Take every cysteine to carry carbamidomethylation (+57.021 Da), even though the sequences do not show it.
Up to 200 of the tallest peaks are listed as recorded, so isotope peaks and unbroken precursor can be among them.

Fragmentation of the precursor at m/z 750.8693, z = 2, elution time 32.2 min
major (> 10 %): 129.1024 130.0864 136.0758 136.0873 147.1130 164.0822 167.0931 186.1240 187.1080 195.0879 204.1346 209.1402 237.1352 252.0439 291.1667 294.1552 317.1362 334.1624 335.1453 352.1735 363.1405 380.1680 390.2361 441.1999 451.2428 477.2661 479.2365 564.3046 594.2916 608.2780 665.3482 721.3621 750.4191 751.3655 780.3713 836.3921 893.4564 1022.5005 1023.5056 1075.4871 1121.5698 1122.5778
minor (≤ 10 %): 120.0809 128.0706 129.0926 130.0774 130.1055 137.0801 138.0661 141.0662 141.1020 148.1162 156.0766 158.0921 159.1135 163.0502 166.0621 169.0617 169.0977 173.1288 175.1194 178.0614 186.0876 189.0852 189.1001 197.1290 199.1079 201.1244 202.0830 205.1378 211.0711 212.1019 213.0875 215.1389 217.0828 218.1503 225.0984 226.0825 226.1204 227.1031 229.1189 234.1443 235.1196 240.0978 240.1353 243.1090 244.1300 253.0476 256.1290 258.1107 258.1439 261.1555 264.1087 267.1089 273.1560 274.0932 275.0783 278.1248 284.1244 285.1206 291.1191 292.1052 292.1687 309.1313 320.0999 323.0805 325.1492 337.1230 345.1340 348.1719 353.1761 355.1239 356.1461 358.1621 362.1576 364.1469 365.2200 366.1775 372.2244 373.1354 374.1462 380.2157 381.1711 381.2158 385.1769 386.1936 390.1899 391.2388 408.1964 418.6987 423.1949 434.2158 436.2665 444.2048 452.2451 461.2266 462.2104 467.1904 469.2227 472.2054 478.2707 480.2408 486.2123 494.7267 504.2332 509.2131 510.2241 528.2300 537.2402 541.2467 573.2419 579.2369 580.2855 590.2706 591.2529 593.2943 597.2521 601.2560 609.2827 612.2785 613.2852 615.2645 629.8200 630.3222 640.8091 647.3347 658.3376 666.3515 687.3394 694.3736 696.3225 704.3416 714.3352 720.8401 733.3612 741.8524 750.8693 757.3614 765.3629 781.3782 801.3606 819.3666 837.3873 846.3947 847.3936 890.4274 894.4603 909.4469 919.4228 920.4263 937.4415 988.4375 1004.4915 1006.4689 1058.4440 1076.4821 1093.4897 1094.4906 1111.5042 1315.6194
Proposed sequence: ANGHVEIDTSSVSGK - high
Modified residues: none
Monoisotopic mass: 1499.7216 Da
Mass error: +1.6 ppm
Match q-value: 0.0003
Residues the ladder does not order: A1-N2
Peak annotations: y3 (291.17); y1-H2O (129.10); b4 (380.17); y2 (204.13); y1 (147.11); a4 (352.17); y10 (1022.50); b5 (479.24); internal-GH (195.09); b6 (608.28); y1-NH3 (130.09); a5 (451.24); y11 (1121.57); internal-GH-CO (167.09); y4 (390.24); y7 (665.35); y8 (780.37); y9 (893.46); y5 (477.27); y6 (564.30); b8 (836.39); b7 (721.36); internal-HV (237.14); y10 13C (1023.51); y11 13C (1122.58); b4-NH3 (363.14); y2-H2O (186.12); internal-GHV (294.16); internal-HV-CO (209.14); y2-NH3 (187.11); y12(2+) (629.82); b5-NH3 (462.21); b11-H2O (1093.49); b4 13C (381.17); internal-NGH (309.13); b2 (186.09); b6-NH3 (591.25); y9 13C (894.46); parent(2+) (750.87); b4-H2O (362.16); a4 13C (353.18); y3 13C (292.17); y3-H2O (273.16); y10-H2O (1004.49); b11-H2O 13C (1094.49); internal-VE (229.12); b5 13C (480.24); y7 13C (666.35); b7-NH3 (704.34); internal-DT (217.08); b6 13C (609.28); internal-HVE (366.18); b10-H2O (1006.47); y1-H2O 13C (130.11); b9 (937.44); a6 (580.29); b5-H2O (461.23); b9-H2O (919.42); y1 13C (148.12); y7-H2O (647.33); b3-H2O (225.10); a5 13C (452.25); b2-NH3 (169.06); y12(2+) 13C (630.32); b9-H2O 13C (920.43); internal-NGHV (408.20); b11 (1111.50); internal-VSG-H2O (226.12); y4 13C (391.24); a2 (158.09); b9(2+) (469.22); b8(2+) (418.70); internal-VE-CO (201.12); y4-H2O (372.22); b3 (243.11); y8 13C (781.38); b8-NH3 (819.37); y5 13C (478.27); b4-NH3 13C (364.15); y2 13C (205.14); internal-EID (358.16); a9 (909.45); internal-VSG (244.13); b6-H2O (590.27); b3-NH3 (226.08); internal-TS (189.09)

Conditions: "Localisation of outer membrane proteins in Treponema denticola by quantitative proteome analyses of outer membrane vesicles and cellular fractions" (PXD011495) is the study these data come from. Source species: Treponema denticola ATCC 35405. Sample conditions: strain: ATCC 35405. The protease used was trypsin. Fragmentation: HCD; instrument: Q Exactive.